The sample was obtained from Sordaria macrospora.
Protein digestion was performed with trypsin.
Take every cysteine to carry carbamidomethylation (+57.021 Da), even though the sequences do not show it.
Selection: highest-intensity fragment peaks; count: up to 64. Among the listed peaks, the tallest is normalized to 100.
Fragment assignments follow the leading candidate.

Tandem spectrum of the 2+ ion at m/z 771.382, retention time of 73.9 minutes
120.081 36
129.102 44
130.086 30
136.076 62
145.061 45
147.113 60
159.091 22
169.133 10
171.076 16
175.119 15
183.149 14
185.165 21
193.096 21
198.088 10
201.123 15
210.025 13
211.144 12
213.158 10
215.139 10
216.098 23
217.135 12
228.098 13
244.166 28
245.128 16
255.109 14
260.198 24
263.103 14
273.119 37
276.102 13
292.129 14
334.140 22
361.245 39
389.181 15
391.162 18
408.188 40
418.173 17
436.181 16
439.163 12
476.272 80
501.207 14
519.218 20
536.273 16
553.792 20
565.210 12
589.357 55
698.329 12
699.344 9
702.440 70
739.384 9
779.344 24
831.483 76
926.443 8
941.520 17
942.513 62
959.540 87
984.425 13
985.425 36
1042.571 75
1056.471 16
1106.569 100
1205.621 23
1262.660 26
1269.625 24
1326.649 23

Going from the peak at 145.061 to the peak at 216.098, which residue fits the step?
Peak-to-peak difference 71.037; matches alanine (A), residue mass 71.037.

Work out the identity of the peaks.
147.11 is y1, 260.20 is y2, 361.25 is y3, 476.27 is y4, 589.36 is y5, 702.44 is y6, 831.48 is y7, 959.54 is y8, 1106.57 is y9, 553.79 is y9++, 1326.65 is y11, 145.06 is b2, 216.10 is b3, 273.12 is b4, 436.18 is b5, 129.10 is y1-H2O, 130.09 is y1-NH3, 941.52 is y8-H2O, 942.51 is y8-NH3, 1042.57 is y9-CH4SO, 1262.66 is y11-CH4SO, 198.09 is b3-H2O, 255.11 is b4-H2O, 418.17 is b5-H2O, 519.22 is b6-CH4SO, 565.21 is b6-H2O, 408.19 is a5, 739.38 is prec-CH4SO++, 215.14 is internal TI, 276.10 is internal M[Oxidation]Q, 292.13 is internal AGY, 439.16 is internal YM[Oxidation]Q, 136.08 is immonium Y

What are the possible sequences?
SGAGYM[Oxidation]QELLDTIK
Match confidence: almost certain
Close rivals: -

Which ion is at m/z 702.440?
m/z: 702.440 | Ion: y6 | Description: the last 6 residues (LLDTIK), charge 1+

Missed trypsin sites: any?
Missed cleavages: none.

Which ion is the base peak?
mz=1106.569; ion=y9; description=the last 9 residues (MQELLDTIK), charge 1+

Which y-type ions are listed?
y1, y2, y3, y4, y5, y6, y7, y8, y9 and y11.